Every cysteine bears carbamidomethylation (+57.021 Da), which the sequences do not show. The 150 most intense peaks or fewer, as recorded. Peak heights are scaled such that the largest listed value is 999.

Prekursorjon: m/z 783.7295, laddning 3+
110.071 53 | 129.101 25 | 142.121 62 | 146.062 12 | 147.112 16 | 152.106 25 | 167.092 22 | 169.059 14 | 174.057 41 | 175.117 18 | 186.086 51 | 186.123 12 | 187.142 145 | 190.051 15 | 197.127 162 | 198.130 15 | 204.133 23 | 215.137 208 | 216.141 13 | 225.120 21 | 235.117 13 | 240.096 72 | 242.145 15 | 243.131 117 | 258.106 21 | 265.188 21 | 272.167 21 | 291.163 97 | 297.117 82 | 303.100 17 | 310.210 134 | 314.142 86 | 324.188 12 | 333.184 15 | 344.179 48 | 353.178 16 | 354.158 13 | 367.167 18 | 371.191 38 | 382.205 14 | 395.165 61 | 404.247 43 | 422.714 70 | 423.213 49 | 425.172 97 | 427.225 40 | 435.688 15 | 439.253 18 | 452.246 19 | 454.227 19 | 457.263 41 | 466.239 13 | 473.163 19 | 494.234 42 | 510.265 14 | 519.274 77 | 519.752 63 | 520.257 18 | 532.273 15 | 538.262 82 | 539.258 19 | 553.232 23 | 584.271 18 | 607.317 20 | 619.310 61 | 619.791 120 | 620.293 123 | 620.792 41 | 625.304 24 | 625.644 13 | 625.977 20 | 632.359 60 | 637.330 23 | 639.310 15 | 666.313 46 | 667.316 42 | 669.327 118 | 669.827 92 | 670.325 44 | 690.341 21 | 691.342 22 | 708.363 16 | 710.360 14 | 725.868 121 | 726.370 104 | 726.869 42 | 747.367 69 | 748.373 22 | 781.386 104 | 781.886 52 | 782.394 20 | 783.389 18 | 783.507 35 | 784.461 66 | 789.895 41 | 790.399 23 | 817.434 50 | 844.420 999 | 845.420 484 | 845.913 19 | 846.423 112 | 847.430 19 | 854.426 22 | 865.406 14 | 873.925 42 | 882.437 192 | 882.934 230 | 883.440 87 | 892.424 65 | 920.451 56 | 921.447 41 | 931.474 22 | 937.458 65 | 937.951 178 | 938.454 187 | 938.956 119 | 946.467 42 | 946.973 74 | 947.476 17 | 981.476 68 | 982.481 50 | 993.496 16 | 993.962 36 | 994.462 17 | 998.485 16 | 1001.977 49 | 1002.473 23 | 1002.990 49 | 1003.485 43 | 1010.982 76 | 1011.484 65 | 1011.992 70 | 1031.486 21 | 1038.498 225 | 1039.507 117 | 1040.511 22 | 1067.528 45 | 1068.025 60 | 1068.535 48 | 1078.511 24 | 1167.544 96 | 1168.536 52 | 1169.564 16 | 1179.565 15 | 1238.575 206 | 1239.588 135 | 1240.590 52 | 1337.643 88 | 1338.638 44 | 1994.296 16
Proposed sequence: LTLEQGQQLVAEGHPGASQASAR as its M+1 isotope
Estimated confidence: good
Monoisotopic mass: 2347.1880 Da
Backbone bonds with an ion: 18 of 22
Neutral mass: 2348.167 Da (M+1 peak)
Residues whose order the peaks leave open: L1-T2, G6-Q7, Q19-A20, S21-A22
Peak annotations: 110.071 [immonium H] | 175.117 [y1] | 186.086 [internal QG] | 187.142 [a2] | 197.127 [b2-H2O] | 198.130 [b2-H2O 13C] | 215.137 [b2] | 216.141 [b2 13C] | 225.120 [internal LE-H2O] | 235.117 [internal HP] | 240.096 [internal EQ-H2O] | 242.145 [internal QL] | 243.131 [internal LE] | 258.106 [internal EQ] | 310.210 [b3-H2O] | 314.142 [internal QGQ] | 333.184 [y3] | 344.179 [internal TLE] | 353.178 [internal LEQ-H2O] | 371.191 [internal LEQ] | 395.165 [internal AEGH] | 422.714 [y9^2] | 423.213 [y9^2 13C] | 427.225 [internal GQQL] | 439.253 [b4-H2O] | 457.263 [b4] | 519.752 [y11^2] | 520.257 [y11^2 13C] | 532.273 [y5] | 584.271 [y12^2] | 619.310 [y6] | 619.791 [y13^2] | 620.293 [y13^2 13C] | 620.792 [y13^2 13C2] | 669.327 [y14^2] | 669.827 [y14^2 13C] | 670.325 [y14^2 13C2] | 690.341 [y7] | 691.342 [y7 13C] | 725.868 [y15^2] | 726.370 [y15^2 13C] | 726.869 [y15^2 13C2] | 747.367 [y8] | 748.373 [y8 13C] | 781.386 [y16-NH3^2] | 781.886 [y16-NH3^2 13C] | 782.394 [y16-NH3^2 13C2] | 789.895 [y16^2] | 790.399 [y16^2 13C] | 844.420 [y9] | 845.420 [y9 13C] | 846.423 [y9 13C2] | 847.430 [y9 13C3] | 873.925 [y18-NH3^2] | 882.437 [y18^2] | 882.934 [y18^2 13C] | 883.440 [y18^2 13C2] | 937.458 [y19-H2O^2] | 937.951 [y19-NH3^2] | 938.454 [y19-NH3^2 13C] | 938.956 [y19-NH3^2 13C2] | 946.467 [y19^2] | 946.973 [y19^2 13C] | 947.476 [y19^2 13C2] | 981.476 [y10] | 982.481 [y10 13C] | 1001.977 [y20-H2O^2] | 1002.473 [y20-H2O^2 13C] | 1010.982 [y20^2] | 1011.484 [y20^2 13C] | 1011.992 [y20^2 13C2] | 1038.498 [y11] | 1039.507 [y11 13C] | 1040.511 [y11 13C2] | 1067.528 [y21^2] | 1068.025 [y21^2 13C] | 1068.535 [y21^2 13C2] | 1167.544 [y12] | 1238.575 [y13] | 1239.588 [y13 13C] | 1240.590 [y13 13C2] | 1337.643 [y14] | 1338.638 [y14 13C]

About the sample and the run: The material is from Homo sapiens. Proteins were proteolysed with trypsin. The experiment used HCD for fragmentation.